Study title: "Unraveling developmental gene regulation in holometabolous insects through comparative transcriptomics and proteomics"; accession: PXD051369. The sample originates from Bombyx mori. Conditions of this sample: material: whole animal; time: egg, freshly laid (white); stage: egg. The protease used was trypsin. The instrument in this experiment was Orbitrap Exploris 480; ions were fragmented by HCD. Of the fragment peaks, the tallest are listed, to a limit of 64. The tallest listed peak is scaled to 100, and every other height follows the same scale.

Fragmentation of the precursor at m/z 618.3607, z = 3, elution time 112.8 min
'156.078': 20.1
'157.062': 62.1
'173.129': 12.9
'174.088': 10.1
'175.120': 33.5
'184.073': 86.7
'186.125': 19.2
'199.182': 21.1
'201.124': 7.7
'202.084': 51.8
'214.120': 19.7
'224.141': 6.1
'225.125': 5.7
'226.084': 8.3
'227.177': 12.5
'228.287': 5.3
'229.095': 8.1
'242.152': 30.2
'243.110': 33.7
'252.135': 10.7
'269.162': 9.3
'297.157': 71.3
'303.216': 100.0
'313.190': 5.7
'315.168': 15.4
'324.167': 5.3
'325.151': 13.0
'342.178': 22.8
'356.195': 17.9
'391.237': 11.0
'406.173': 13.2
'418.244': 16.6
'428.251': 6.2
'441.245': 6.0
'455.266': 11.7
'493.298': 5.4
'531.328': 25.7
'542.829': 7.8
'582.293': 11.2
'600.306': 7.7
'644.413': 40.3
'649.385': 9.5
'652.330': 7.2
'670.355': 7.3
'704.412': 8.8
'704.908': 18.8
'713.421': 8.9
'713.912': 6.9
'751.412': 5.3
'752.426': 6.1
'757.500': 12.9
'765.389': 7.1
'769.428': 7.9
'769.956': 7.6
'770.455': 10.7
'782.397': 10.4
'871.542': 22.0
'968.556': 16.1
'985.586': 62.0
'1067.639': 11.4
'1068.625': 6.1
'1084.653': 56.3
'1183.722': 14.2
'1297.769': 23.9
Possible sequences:
* [Carbamidomethyl]-GSIIQNVVNNLIIDKR (0.70)
* none of these (0.30)
Observed mass: 1852.060 Da
Annotation:
'156.078': 20.1 ?
'157.062': 62.1 ?
'173.129': 12.9 int(SI-CO)
'174.088': 10.1 a2
'175.120': 33.5 y1
'184.073': 86.7 b2-H2O
'186.125': 19.2 int(NV-CO)
'199.182': 21.1 int(II-CO)
'201.124': 7.7 int(SI)
'202.084': 51.8 b2
'214.120': 19.7 int(NV)
'224.141': 6.1 ?
'225.125': 5.7 ?
'226.084': 8.3 ?
'227.177': 12.5 int(II)
'228.287': 5.3 ?
'229.095': 8.1 int(NN)
'242.152': 30.2 int(IQ)
'243.110': 33.7 int(QN)
'252.135': 10.7 ?
'269.162': 9.3 ?
'297.157': 71.3 b3-H2O
'303.216': 100.0 y2
'313.190': 5.7 int(NVV)
'315.168': 15.4 b3
'324.167': 5.3 ?
'325.151': 13.0 ?
'342.178': 22.8 int(QNV)
'356.195': 17.9 int(IQN)
'391.237': 11.0 ?
'406.173': 13.2 ?
'418.244': 16.6 y3
'428.251': 6.2 b4
'441.245': 6.0 int(QNVV)
'455.266': 11.7 int(IQNV)
'493.298': 5.4 y8++
'531.328': 25.7 y4
'542.829': 7.8 y9++
'582.293': 11.2 ?
'600.306': 7.7 ?
'644.413': 40.3 y5
'649.385': 9.5 y11++
'652.330': 7.2 ?
'670.355': 7.3 b6
'704.412': 8.8 y12-H2O++
'704.908': 18.8 y12-NH3++
'713.421': 8.9 y12++
'713.912': 6.9 ?
'751.412': 5.3 b7-H2O
'752.426': 6.1 ?
'757.500': 12.9 y6
'765.389': 7.1 ?
'769.428': 7.9 b7
'769.956': 7.6 y13++
'770.455': 10.7 y13++ isotope
'782.397': 10.4 ?
'871.542': 22.0 y7
'968.556': 16.1 y8-NH3
'985.586': 62.0 y8
'1067.639': 11.4 ?
'1068.625': 6.1 ?
'1084.653': 56.3 y9
'1183.722': 14.2 y10
'1297.769': 23.9 y11